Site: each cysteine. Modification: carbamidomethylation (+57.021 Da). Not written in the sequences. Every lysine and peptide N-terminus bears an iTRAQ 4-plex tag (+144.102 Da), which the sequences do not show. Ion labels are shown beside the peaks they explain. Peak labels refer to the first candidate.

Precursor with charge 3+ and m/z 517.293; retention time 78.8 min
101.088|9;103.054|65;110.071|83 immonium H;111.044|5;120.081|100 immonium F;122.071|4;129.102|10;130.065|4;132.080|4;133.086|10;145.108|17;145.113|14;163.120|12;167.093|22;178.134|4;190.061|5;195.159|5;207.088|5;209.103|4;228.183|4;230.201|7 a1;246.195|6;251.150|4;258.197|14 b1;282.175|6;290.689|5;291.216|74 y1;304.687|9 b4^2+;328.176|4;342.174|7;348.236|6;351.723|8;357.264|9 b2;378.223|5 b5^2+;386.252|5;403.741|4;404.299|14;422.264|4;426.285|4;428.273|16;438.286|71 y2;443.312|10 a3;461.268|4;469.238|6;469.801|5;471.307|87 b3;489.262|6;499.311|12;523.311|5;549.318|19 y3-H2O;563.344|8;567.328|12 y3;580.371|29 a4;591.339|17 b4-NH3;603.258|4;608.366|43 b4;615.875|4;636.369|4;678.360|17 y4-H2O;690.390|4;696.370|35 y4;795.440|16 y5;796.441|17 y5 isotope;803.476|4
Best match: LVNHFVEEFK (prob. 0.99)
Molecular formula: C68[13C]6H112N16[15N]2O18 | Calculated mass: 1548.8544 Da | Intensity explained: 65% | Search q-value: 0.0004 | Protein: Heat shock 70 kDa protein 1A (HSPA1A, P0DMV8) | Location: 237-246 | Order taken from the database: none

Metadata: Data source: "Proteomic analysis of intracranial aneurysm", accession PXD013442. Species: Homo sapiens. The sample: material: brain vessel tissue; groups in itraq mix: control and three intracranial aneurysm subgroups (pooled). Protein cleavage by trypsin. Precursors were fragmented using HCD; instrument: LTQ Orbitrap.